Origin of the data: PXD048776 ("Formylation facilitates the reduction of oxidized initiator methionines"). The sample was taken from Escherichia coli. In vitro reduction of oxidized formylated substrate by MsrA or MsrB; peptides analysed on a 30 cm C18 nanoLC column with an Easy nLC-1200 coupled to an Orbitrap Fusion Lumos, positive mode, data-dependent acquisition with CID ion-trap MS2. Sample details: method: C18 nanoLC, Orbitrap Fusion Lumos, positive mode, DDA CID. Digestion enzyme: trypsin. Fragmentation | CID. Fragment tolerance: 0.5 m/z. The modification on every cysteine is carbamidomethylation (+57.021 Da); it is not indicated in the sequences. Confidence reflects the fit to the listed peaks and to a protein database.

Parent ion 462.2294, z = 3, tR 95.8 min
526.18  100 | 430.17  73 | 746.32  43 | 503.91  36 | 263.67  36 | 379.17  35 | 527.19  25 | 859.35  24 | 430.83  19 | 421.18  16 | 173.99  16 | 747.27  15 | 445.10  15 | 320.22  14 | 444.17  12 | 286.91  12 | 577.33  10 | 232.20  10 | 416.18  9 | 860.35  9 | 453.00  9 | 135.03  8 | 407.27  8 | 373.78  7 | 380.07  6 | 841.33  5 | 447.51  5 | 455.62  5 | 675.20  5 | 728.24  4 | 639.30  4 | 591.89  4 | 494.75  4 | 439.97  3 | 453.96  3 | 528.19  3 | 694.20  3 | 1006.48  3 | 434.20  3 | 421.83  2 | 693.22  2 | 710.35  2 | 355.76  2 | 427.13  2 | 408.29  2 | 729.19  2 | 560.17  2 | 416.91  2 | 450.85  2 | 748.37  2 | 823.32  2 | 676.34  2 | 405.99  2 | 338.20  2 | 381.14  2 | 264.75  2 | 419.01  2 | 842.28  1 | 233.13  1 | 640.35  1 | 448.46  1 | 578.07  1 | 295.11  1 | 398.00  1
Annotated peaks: y2 = 232.20; y3 = 379.17; y4 = 526.18; y4^2+ = 263.67; y5 = 639.30; y5^2+ = 320.22; y6 = 710.35; y6^2+ = 355.76; y10^2+ = 591.89; b5 = 560.17; b6 = 675.20; b7 = 746.32; b7^2+ = 373.78; b8 = 859.35; b8^2+ = 430.17; b9 = 1006.48; b9^2+ = 503.91; b10^2+ = 577.33; b7-18 = 728.24; b8-18 = 841.33; b8-18^2+ = 421.18; b9-18^2+ = 494.75; y3 iso1 = 380.07; y4 iso1 = 527.19; y5 iso1 = 640.35; b6 iso1 = 676.34; b7-18 iso1 = 729.19; b7 iso1 = 747.27; b8-18 iso1 = 842.28; b8 iso1 = 860.35
Possible identities:
1) TTDELDAIFFGR (confidence 99%)
Mods: none
Calculated monoisotopic mass: 1383.6670 Da
Error: -0.5 ppm
From protein: 3-mercaptopyruvate sulfurtransferase (sseA, P58388)
Residues: 215-226
Precursor neutral mass: 1383.666 Da
Order not fixed by the main ion series: D3-L5, G11-R12